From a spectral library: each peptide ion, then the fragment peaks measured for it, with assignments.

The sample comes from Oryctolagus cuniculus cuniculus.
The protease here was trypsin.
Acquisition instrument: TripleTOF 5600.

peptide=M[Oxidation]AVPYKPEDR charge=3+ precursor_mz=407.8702
> 110.071 21
> 120.080 11
> 129.103 42
> 130.083 11
> 136.074 11 (Imm-Y)
> 175.119 35 (y1)
> 191.081 18 (a2)
> 199.109 11
> 226.158 21
> 227.115 14
> 246.179 14
> 254.149 32 (b3-CH4SO)
> 258.623 18 (y4++)
> 261.639 14
> 290.147 33 (y2)
> 318.147 14 (b3)
> 337.129 11
> 419.189 42 (y3)
> 455.733 11
> 470.215 14
> 472.268 21
> 499.240 11
> 516.244 100 (y4)
> 559.313 11
> 566.253 7
> 569.287 7
> 584.289 7
> 644.336 24 (y5)
> 658.386 11
> 715.390 65
> 715.442 31
> 716.366 11
> 716.430 7
> 801.420 11
> 807.361 14
> 807.422 25
> 808.406 7
> 904.449 14 (y7)
> 904.470 16
> 1014.538 4
> 1084.535 11
Certainty: 99%